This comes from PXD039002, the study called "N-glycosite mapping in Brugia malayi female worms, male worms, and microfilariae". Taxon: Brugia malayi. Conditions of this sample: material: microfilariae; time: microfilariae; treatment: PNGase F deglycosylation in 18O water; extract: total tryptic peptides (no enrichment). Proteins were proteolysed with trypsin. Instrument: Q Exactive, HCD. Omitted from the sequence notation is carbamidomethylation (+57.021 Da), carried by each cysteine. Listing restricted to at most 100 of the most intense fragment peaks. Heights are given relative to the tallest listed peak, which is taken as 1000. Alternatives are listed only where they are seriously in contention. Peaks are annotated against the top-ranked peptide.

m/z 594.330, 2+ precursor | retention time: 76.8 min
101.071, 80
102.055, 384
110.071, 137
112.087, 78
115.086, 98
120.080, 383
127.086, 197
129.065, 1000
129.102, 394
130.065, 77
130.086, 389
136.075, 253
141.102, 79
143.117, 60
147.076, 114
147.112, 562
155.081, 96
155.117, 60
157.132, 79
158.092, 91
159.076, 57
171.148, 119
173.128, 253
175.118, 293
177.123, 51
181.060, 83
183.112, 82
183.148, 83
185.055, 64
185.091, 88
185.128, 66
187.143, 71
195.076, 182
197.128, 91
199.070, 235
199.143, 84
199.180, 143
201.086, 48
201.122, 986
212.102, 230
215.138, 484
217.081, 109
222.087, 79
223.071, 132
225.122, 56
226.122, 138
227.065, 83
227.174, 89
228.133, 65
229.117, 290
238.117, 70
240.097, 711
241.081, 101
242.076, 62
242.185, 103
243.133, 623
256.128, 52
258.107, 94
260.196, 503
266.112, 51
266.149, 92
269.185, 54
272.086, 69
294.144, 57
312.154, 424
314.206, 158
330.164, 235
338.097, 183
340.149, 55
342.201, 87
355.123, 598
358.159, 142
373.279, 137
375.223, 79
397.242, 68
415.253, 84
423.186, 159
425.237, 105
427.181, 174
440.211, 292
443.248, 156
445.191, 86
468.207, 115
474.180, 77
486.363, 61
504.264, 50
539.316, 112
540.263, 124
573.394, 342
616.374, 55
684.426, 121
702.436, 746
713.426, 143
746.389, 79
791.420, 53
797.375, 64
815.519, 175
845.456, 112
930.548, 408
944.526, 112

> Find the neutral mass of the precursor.
Take the m/z, subtract 1.00728, multiply what remains by 2, and you get 1186.645 Da.

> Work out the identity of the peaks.
y1: 147.112
y2: 260.196
y3: 373.279
y4: 486.363
y5: 573.394
y6: 702.436
y7: 815.519
y8: 930.548
b2: 258.107
y1-18: 129.102
y1-17: 130.086
y2-18: 242.185
y6-18: 684.426
b2-18: 240.097
b2-17: 241.081
b3-18: 355.123
b4-18: 468.207
a1: 102.055
internal IES-18: 312.154
internal SLI: 314.206
internal IES: 330.164
internal DIE-18: 340.149
internal DIE: 358.159
internal IESL: 443.248
internal DIES: 445.191
immonium Q: 101.071

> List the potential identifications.
1. EQDIESLIIK, almost certain, 99%